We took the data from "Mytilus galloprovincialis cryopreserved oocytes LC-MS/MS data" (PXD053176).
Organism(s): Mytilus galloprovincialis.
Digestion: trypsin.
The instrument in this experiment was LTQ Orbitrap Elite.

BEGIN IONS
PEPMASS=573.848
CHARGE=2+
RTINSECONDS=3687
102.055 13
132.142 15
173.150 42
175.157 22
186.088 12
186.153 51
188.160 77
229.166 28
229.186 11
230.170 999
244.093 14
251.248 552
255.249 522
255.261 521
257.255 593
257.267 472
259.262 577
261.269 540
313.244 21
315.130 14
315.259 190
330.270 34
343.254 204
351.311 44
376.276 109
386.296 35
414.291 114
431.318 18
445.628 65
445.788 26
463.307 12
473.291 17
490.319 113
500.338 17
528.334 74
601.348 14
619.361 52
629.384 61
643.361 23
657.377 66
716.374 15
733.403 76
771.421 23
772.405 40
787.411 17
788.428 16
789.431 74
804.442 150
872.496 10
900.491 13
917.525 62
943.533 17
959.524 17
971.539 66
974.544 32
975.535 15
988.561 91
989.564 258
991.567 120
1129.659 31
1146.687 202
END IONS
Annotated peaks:
ion	m/z
y1	376.28
y5	733.40
y6	804.44
b1	343.25
b2	414.29
b4	643.36
b6	771.42
y4-NH3	601.35
y5-NH3	716.37
y6-NH3	787.41
a1	315.26
a2	386.30
precursor	1146.69
whole tag	230.17
Top candidate: [TMT6plex]-IADNAGK[TMT6plex] (prob. 65%); or [TMT6plex]-IANDAGK[TMT6plex] (prob. 25%)
The peaks leave doubt about the order of one residue pair.
Precursor neutral mass: 1145.681 Da